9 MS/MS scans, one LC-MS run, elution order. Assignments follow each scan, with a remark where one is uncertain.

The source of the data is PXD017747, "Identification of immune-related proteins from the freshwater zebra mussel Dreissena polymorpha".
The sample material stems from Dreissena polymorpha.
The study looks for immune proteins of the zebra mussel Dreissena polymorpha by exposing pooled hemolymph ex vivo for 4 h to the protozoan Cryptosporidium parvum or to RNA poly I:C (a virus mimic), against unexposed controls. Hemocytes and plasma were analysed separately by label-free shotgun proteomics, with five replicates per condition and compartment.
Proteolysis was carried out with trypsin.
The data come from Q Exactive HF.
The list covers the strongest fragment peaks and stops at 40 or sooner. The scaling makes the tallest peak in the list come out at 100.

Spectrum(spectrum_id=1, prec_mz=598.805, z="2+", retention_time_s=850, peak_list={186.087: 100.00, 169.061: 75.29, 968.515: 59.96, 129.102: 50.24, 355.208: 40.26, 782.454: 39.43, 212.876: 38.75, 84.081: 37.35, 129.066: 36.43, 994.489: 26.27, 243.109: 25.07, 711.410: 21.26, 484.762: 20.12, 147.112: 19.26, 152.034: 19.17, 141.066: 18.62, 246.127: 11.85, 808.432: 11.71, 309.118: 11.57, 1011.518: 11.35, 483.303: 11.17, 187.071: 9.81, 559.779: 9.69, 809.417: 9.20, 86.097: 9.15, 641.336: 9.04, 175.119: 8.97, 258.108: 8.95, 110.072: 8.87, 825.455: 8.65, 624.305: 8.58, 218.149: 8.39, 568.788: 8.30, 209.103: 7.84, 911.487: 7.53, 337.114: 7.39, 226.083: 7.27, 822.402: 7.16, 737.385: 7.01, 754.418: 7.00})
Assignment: GQGEALDK[Carbamyl]HAK
Confidence in the match: low
Not ruled out: none found
Fragment annotation: {"84.08": "imm(K-NH3)", "86.10": "imm(L/I)", "110.07": "imm(H)", "129.10": "y1-H2O", "147.11": "y1", "169.06": "b2-NH3", "186.09": "b2", "187.07": "GE internal", "209.10": "HA internal", "218.15": "y2", "226.08": "b3-NH3", "243.11": "b3", "258.11": "GEA internal", "355.21": "y3", "624.31": "y5-NH3", "641.34": "y5", "737.39": "y6-NH3", "754.42": "y6", "808.43": "y7-NH3", "825.46": "y7", "994.49": "y9-NH3", "1011.52": "y9"}

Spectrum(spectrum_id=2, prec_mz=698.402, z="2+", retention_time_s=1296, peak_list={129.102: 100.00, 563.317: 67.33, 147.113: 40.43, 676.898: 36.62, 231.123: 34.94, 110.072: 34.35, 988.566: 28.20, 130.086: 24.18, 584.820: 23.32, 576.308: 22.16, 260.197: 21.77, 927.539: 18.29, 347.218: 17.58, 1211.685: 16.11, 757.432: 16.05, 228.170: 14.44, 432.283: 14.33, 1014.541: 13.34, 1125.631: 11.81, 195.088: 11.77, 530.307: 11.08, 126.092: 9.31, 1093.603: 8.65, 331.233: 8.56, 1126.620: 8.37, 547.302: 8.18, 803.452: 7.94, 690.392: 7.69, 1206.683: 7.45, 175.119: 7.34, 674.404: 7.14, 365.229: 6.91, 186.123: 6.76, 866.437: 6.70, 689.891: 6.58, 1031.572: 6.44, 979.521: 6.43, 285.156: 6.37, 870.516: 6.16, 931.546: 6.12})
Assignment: VK[Carbamyl]HGKEIETAIK
Confidence in the match: very low
Not ruled out: VKHGK[Carbamyl]EIETAIK (very low)
The peaks do not settle the modification site.
Fragment annotation, assuming the first: {"110.07": "imm(H)", "129.10": "y1-H2O", "130.09": "y1-NH3", "147.11": "y1", "260.20": "y2", "331.23": "y3", "432.28": "y4", "563.32": "y10++", "674.40": "y6", "689.89": "p-NH3++", "690.39": "p-NH3++ 13C", "803.45": "y7", "931.55": "y8", "988.57": "y9", "1125.63": "y10"}

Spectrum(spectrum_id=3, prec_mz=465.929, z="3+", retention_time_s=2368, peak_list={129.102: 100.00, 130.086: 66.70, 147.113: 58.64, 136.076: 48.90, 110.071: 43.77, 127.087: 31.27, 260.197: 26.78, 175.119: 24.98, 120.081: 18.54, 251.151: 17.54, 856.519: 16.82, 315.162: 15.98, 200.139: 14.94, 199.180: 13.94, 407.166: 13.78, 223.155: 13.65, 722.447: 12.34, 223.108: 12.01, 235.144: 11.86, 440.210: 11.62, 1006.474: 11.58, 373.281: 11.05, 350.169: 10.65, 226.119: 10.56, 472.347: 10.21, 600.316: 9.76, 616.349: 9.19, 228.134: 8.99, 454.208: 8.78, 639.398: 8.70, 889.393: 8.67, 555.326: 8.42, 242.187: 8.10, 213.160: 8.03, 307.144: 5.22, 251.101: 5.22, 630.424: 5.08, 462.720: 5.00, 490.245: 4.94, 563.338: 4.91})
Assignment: DK[Carbamyl]HLHSYVILK
Confidence in the match: high
Not ruled out: none found
Mods: carbamylation on K2 | Bond coverage: 6 of 10 | Order not shown by the fragments: D1-K2, H3-H5, S6-Y7
Fragment annotation: {"110.07": "imm(H)", "129.10": "y1-H2O", "130.09": "y1-NH3", "136.08": "imm(Y)", "147.11": "y1", "213.16": "VI internal", "223.11": "SY-CO internal", "223.16": "HL-CO internal", "242.19": "y2-H2O", "251.10": "SY internal", "251.15": "HL internal", "260.20": "y2", "350.17": "SYV internal", "373.28": "y3", "407.17": "b3-NH3", "454.21": "b7-NH3++", "462.72": "b7++", "472.35": "y4", "555.33": "y9++", "722.45": "y6", "1006.47": "b8-NH3"}

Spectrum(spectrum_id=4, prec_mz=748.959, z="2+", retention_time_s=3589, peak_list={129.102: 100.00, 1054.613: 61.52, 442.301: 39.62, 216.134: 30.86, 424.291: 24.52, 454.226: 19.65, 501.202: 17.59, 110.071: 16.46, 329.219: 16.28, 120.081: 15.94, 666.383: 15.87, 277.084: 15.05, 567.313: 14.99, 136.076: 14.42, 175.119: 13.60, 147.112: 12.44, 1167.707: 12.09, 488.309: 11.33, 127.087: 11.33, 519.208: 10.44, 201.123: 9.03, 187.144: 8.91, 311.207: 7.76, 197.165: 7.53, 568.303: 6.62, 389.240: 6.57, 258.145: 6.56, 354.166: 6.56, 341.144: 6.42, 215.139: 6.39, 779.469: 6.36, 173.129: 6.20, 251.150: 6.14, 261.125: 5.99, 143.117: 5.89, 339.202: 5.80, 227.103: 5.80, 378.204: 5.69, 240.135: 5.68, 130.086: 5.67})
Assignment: ISKLPENLIVLEK via the M+1 peak
Confidence in the match: very high
Not ruled out: none found
Mods: none | Bond coverage: 6 of 12 | Order not shown by the fragments: I1-S2, P5-I9, L11-E12
Fragment annotation: {"129.10": "y1-H2O", "130.09": "y1-NH3", "147.11": "y1", "173.13": "a2", "201.12": "b2", "258.15": "y2-H2O", "311.21": "b3-H2O", "329.22": "b3", "341.14": "PEN internal", "389.24": "y3", "424.29": "b4-H2O", "442.30": "b4", "454.23": "LPEN internal", "488.31": "y4", "567.31": "PENLI internal", "666.38": "PENLIV internal", "1054.61": "y9", "1167.71": "y10"}

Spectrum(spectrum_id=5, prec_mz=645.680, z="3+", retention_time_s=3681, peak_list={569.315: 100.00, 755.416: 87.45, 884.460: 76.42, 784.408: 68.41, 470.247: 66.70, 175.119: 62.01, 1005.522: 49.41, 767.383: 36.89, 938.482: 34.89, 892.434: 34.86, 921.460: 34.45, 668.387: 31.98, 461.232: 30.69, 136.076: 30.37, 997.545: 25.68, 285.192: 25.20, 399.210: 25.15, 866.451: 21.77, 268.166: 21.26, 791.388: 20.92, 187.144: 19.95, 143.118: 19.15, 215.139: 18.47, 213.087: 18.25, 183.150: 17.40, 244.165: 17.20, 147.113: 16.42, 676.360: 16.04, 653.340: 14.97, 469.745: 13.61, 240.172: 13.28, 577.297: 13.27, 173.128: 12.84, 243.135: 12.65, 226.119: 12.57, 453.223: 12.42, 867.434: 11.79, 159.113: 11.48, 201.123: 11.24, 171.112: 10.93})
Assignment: unidentified

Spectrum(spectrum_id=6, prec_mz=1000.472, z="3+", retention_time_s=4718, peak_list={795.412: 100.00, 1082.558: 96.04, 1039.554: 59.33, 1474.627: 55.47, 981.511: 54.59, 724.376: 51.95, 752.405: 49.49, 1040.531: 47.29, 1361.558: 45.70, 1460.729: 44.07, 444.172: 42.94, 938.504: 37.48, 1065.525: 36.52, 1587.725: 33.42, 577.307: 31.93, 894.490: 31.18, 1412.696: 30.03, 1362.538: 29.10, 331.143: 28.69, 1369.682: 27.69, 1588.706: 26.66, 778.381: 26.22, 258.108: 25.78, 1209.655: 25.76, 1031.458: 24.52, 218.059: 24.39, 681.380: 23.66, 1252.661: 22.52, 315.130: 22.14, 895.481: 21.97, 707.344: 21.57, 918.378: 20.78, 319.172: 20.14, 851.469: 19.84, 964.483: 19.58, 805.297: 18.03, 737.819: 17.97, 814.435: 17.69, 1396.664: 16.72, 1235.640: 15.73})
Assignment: ADQEIGMYSHDNIIC[Carbamidomethyl]GITSVAFSK[Carbamyl]SGR
Confidence in the match: high
Not ruled out: none found
Mods: carbamidomethylation on C15 and carbamylation on K24 | Bond coverage: 11 of 26 | Order not shown by the fragments: A1-Q3, I5-I13, G16-I17, S19-V20, S23-K24, S25-R27
Fragment annotation: {"218.06": "C[Carbamidomethyl]G internal", "258.11": "QE internal", "315.13": "b3", "319.17": "y3", "331.14": "IC[Carbamidomethyl]G internal", "444.17": "b4", "577.31": "y5", "707.34": "y6-NH3", "724.38": "y6", "737.82": "b13++", "778.38": "y7-NH3", "795.41": "y7", "964.48": "y9-NH3", "981.51": "y9", "1065.53": "y10-NH3", "1082.56": "y10", "1235.64": "y12-NH3", "1252.66": "y12", "1412.70": "y13", "1474.63": "b13", "1587.73": "b14"}

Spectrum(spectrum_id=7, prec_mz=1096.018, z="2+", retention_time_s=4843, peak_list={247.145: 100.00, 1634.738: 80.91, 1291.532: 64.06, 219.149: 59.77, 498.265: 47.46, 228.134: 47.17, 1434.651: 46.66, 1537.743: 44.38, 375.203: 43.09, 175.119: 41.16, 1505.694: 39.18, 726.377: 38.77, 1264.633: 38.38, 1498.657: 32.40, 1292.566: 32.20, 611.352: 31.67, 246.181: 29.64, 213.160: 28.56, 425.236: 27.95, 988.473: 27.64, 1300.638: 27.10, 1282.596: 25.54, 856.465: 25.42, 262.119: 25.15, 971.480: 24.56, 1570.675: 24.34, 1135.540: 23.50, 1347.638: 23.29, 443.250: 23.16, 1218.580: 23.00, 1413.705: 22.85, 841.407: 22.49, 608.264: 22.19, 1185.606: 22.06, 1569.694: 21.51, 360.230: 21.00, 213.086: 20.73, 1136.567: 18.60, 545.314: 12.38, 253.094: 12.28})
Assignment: VFLNFASEM[Oxidation]FFDDLHDVK via the M+1 peak
Confidence in the match: very high
Not ruled out: none found
Mods: oxidation on M9 | Bond coverage: 12 of 17 | Order not shown by the fragments: V1-F2, N4-F5, S7-E8, H15-D16, V17-K18
Fragment annotation: {"219.15": "a2", "246.18": "y2", "247.15": "b2", "360.23": "b3", "375.20": "FLN internal", "498.27": "y4", "611.35": "y5", "726.38": "y6", "841.41": "y7", "988.47": "y8", "1135.54": "y9", "1218.58": "y10-CH4SO", "1282.60": "y10", "1434.65": "y12-CH4SO", "1498.66": "y12", "1505.69": "y13-CH4SO", "1569.69": "y13"}

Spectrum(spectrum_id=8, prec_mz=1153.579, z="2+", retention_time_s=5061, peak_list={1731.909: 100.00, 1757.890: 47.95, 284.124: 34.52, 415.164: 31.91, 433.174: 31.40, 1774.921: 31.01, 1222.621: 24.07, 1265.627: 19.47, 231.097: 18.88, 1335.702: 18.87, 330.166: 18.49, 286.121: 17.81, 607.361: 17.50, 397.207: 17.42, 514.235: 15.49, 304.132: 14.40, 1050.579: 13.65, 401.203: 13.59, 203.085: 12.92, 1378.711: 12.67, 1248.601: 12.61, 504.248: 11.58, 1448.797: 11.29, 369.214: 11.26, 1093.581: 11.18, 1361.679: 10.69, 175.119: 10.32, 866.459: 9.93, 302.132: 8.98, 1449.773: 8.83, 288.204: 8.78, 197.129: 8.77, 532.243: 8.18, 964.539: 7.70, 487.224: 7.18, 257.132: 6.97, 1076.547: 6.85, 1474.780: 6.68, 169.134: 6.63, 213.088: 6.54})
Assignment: MATEVPADILGDEWK[Carbamyl]GYVLR
Confidence in the match: high
Not ruled out: none found
Mods: carbamylation on K15 | Bond coverage: 11 of 19 | Order not shown by the fragments: M1-A2, P6-I9, G11-D12, W14-K15, G16-V18
Fragment annotation: {"169.13": "VP-CO internal", "175.12": "y1", "197.13": "VP internal", "203.09": "b2", "213.09": "TE-H2O internal", "231.10": "TE internal", "284.12": "PAD internal", "286.12": "b3-H2O", "288.20": "y2", "302.13": "ATE internal", "304.13": "b3", "330.17": "TEV internal", "397.21": "EVPA internal", "401.20": "ATEV internal", "415.16": "b4-H2O", "433.17": "b4", "504.25": "a5", "514.24": "b5-H2O", "532.24": "b5", "607.36": "y5", "964.54": "y7", "1076.55": "y8-NH3", "1093.58": "y8", "1248.60": "y10-NH3", "1265.63": "y10", "1361.68": "y11-NH3", "1378.71": "y11", "1474.78": "y12-NH3", "1757.89": "y15-NH3", "1774.92": "y15"}

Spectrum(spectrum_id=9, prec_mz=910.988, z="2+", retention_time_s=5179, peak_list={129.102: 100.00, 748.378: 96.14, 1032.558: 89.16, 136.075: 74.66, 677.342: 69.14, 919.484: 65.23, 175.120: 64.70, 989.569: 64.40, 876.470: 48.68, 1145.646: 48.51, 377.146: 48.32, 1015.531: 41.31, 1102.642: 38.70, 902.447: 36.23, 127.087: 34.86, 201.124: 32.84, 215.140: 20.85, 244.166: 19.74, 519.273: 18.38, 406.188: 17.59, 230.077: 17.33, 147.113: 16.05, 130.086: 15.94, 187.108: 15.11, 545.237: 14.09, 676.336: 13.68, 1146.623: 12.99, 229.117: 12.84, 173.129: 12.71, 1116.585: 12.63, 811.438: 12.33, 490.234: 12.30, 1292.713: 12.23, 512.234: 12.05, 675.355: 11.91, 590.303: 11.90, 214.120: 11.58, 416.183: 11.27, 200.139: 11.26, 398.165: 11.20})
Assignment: LSVNDFIIK[Carbamyl]ASALAC[Carbamidomethyl]R
Confidence in the match: high
Not ruled out: none found
Mods: carbamylation on K9 and carbamidomethylation on C15 | Bond coverage: 11 of 15 | Order not shown by the fragments: L1-S2, V3-D5, A14-C15
Fragment annotation: {"173.13": "a2", "175.12": "y1", "187.11": "SV internal", "201.12": "b2", "214.12": "VN internal", "230.08": "ND internal", "377.15": "NDF internal", "406.19": "y3", "490.23": "NDFI internal", "512.23": "b5-NH3", "519.27": "y4", "590.30": "y5", "676.34": "b6", "677.34": "y6", "748.38": "y7", "902.45": "y8-NH3", "919.48": "y8", "1015.53": "y9-NH3", "1032.56": "y9", "1145.65": "y10", "1292.71": "y11"}